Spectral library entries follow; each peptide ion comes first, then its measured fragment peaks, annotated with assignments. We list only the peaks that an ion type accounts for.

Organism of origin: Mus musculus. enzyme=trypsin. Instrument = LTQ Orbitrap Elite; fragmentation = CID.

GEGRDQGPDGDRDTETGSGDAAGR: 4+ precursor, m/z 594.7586
232.141	170	y(2)
303.178	577	y(3)
317.152	159	y(7)^2
336.658	273	y(8)-H2O^2
345.663	154	y(8)^2
374.215	732	y(4)
387.182	251	y(9)-H2O^2
396.186	201	y(9)^2
456.695	134	b(9)^2
489.243	631	y(5)
515.222	187	b(5)
529.221	201	b(15)^3
529.556	217	b(15)^3 M+1
546.264	999	y(6)
562.904	393	b(16)^3
563.238	453	b(16)^3 M+1
581.910	178	b(17)^3
582.245	283	b(17)^3 M+1
590.252	137	p-H2O^4
610.920	383	b(18)^3
633.296	352	y(7)
643.283	125	b(6)
668.273	379	b(20)^3
668.605	507	b(20)^3 M+1
690.317	312	y(8)
691.953	277	b(21)^3
692.285	390	b(21)^3 M+1
700.302	275	b(7)
730.657	241	y(22)^3
793.328	790	b(15)^2
843.855	433	b(16)^2
844.353	516	b(16)^2 M+1
872.360	473	b(17)^2
915.877	181	b(18)^2
Confidence: high, 99%